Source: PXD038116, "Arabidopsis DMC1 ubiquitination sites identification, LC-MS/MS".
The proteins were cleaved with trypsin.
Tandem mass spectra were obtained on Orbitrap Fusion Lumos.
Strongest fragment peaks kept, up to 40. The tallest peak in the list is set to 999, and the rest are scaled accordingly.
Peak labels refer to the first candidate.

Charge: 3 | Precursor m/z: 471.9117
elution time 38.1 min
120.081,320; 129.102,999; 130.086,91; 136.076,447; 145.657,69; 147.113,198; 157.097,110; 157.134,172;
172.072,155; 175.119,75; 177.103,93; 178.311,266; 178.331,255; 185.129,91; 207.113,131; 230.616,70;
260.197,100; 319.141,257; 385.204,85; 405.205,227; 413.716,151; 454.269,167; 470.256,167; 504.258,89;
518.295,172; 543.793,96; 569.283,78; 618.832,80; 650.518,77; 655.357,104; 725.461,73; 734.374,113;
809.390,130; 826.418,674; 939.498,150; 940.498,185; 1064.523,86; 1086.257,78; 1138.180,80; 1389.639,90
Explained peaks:
175.119 → y1
405.205 → y3
518.295 → y4
655.357 → y5
385.204 → y6++
826.418 → y7
413.716 → y7++
939.498 → y8
470.256 → y8++
543.793 → y9++
157.097 → b2
809.390 → y7-NH3
129.102 → a2
172.072 → internal NG
319.141 → internal NGF
120.081 → F immonium
Peptide call: GVNGFIGNHLTER - 90%
Modified residues: none
Precursor mass error: -2.0 ppm
Cleavages seen: 9 of 12
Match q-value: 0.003
Specificity: one end was not made by the enzyme
Residues whose order the peaks leave open: G1-V2, N3-G4, T11-E12